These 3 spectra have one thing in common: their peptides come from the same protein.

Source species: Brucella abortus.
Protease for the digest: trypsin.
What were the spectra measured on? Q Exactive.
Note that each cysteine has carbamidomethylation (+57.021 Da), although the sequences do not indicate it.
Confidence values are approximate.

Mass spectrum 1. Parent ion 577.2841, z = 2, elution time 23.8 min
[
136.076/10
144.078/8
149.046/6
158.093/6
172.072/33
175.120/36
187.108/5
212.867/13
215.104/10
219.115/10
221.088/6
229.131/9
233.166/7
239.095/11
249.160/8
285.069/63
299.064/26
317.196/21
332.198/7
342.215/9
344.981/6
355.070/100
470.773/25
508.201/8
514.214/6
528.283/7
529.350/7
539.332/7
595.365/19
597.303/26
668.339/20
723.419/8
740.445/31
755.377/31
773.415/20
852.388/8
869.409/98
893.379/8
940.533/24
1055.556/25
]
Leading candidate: NGINSAYTTGR 99%
Peak identities:
  175.120 y(1) +R
  597.303 y(5)
  668.339 y(6) +A
  755.377 y(7) +S
  869.409 y(8) +N
  172.072 b(2) +NG
  158.093 y(1)-NH3
  852.388 y(8)-NH3
  144.078 a(2)
  136.076 imm(Y)

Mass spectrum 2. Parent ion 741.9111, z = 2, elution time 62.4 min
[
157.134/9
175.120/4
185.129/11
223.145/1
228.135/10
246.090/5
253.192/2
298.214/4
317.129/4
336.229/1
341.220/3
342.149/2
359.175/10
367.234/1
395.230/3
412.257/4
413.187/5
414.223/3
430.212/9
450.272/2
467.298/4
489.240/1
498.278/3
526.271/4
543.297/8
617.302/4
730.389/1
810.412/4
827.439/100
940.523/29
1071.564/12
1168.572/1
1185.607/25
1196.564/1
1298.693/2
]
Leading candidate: ALINMLPLQQGER 99%
Peak identities:
  175.120 y(1) +R
  489.240 y(4) +QGE
  617.302 y(5) +Q
  730.389 y(6) +L
  827.439 y(7) +P
  414.223 y(7)^2
  940.523 y(8) +L
  1071.564 y(9) +M
  1185.607 y(10) +N
  1298.693 y(11) +I
  185.129 b(2) +AL
  298.214 b(3) +I
  412.257 b(4) +N
  543.297 b(5) +M
  810.412 y(7)-NH3
  1168.572 y(10)-NH3
  395.230 b(4)-NH3
  526.271 b(5)-NH3
  157.134 a(2)
  228.135 internal-IN
  246.090 internal-NM
  341.220 internal-LIN
  359.175 internal-INM

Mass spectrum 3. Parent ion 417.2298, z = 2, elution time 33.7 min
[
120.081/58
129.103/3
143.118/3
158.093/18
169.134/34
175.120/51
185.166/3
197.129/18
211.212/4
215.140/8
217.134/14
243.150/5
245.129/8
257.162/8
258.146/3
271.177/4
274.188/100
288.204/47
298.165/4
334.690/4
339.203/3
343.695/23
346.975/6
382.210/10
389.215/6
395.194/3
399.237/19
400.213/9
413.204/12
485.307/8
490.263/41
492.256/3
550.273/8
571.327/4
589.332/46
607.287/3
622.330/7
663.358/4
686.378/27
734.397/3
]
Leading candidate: FPVTDVR 99%
Peak identities:
  175.120 y(1) +R
  274.188 y(2) +V
  389.215 y(3) +D
  490.263 y(4) +T
  589.332 y(5) +V
  686.378 y(6) +P
  343.695 y(6)^2
  245.129 b(2) +FP
  158.093 y(1)-NH3
  257.162 y(2)-NH3
  334.690 y(6)-H2O^2
  217.134 a(2)
  169.134 internal-PV-CO
  197.129 internal-PV
  413.204 internal-PVTD
  120.081 imm(F)

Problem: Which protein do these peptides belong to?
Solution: DNA gyrase subunit A (gyrA, Q57D40).

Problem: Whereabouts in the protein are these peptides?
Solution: NGINSAYTTGR (231-241), ALINMLPLQQGER (613-625), FPVTDVR (705-711).

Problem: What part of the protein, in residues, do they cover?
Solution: 31 of 922 amino acid residues (3%).